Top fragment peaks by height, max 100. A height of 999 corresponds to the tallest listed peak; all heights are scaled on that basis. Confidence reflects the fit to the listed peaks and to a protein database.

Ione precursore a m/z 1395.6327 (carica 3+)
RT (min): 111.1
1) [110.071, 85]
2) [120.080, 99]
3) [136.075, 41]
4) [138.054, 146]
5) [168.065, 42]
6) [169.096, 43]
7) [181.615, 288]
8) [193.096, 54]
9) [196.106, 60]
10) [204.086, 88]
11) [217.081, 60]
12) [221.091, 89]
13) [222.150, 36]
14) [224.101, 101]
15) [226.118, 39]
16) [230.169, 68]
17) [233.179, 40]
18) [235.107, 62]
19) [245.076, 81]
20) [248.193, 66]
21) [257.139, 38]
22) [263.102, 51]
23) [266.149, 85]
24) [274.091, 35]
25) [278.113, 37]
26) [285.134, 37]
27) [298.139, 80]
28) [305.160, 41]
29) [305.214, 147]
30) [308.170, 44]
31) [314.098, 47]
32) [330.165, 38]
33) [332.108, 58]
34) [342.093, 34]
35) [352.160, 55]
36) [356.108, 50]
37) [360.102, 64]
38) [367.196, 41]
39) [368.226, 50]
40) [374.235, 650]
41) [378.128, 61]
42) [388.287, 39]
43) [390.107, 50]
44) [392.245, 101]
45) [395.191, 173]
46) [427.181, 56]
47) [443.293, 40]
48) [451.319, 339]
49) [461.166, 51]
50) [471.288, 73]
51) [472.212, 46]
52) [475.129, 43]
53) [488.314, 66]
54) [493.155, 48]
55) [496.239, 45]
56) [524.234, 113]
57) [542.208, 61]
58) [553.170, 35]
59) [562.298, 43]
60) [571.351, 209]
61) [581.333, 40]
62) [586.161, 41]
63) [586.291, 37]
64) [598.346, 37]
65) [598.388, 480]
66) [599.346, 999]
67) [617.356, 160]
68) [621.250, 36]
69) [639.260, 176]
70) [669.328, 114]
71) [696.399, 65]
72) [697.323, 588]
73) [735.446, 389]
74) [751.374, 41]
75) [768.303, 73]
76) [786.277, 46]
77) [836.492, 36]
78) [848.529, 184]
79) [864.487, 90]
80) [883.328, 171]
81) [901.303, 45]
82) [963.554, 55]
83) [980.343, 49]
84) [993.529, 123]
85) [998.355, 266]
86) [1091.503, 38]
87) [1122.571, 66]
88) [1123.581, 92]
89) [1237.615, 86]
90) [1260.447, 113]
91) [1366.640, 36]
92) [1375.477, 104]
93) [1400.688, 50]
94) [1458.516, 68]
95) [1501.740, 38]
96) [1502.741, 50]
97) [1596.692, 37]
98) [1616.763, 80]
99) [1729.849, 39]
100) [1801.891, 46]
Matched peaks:
| m/z | ion |
|---|---|
| 110.07 | immonium H |
| 120.08 | immonium F |
| 136.08 | immonium Y |
| 169.10 | int. PA |
| 217.08 | int. DT |
| 226.12 | int. PQ |
| 235.11 | int. DF-CO |
| 245.08 | int. ED |
| 257.14 | int. HF-CO |
| 263.10 | int. DF |
| 266.15 | int. PPA |
| 278.11 | int. YN |
| 285.13 | int. HF |
| 298.14 | int. PAE |
| 305.21 | tag ion |
| 314.10 | int. DDT-H2O |
| 330.17 | int. DTL |
| 332.11 | int. DDT |
| 342.09 | int. DED-H2O |
| 360.10 | int. DED |
| 368.23 | y(3) 2+ |
| 378.13 | int. DDF |
| 390.11 | int. NC[Carbamidomethyl]D |
| 395.19 | int. PPAE |
| 427.18 | int. PAEE |
| 451.32 | y(1) |
| 471.29 | b(2)-H3PO4 |
| 472.21 | b(1) |
| 475.13 | int. DEDD |
| 493.16 | int. DDFD |
| 524.23 | int. PPAEE |
| 542.21 | int. PAEED |
| 553.17 | int. YNC[Carbamidomethyl]D |
| 562.30 | y(6) 2+ |
| 598.39 | y(2) |
| 599.35 | b(3)-H3PO4 |
| 639.26 | int. PPAEED |
| 669.33 | a(3) |
| 696.40 | b(4)-H3PO4 |
| 697.32 | b(3) |
| 735.45 | y(3) |
| 751.37 | y(9) 2+ |
| 848.53 | y(4) |
| 864.49 | b(6)-H3PO4 |
| 963.55 | y(5) |
| 993.53 | b(7)-H3PO4 |
| 1091.50 | b(7) |
| 1122.57 | b(8)-H3PO4 |
| 1123.58 | y(6) |
| 1366.64 | b(10)-H3PO4 |
| 1400.69 | y(8) |
| 1501.74 | y(9) |
| 1502.74 | y(9) M+1 |
| 1596.69 | b(12)-H3PO4 |
| 1616.76 | y(10) |
| 1729.85 | y(11) |
Proposed peptides:
#1 [TMTpro]-S[Phospho]PQPPAEEDEDDFDDTLVAIDTYNC[Carbamidomethyl]DLHFK[TMTpro] - 0.99
Calculated mass: 4183.8743 Da; Protein: Heterogeneous nuclear ribonucleoprotein U-like protein 1 (HNRNPUL1, Q9BUJ2); Protein's organism: Homo sapiens; Observed mass: 4183.876 Da

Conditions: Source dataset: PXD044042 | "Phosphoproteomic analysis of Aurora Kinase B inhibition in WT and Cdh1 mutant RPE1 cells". Species: Homo sapiens. Experimental condition: strain: RPE1; material: cells; tmt mix: wild type and Cdh1 mutant, barasertib and untreated. enzyme=trypsin. Note that the data were acquired on Orbitrap Eclipse with HCD fragmentation.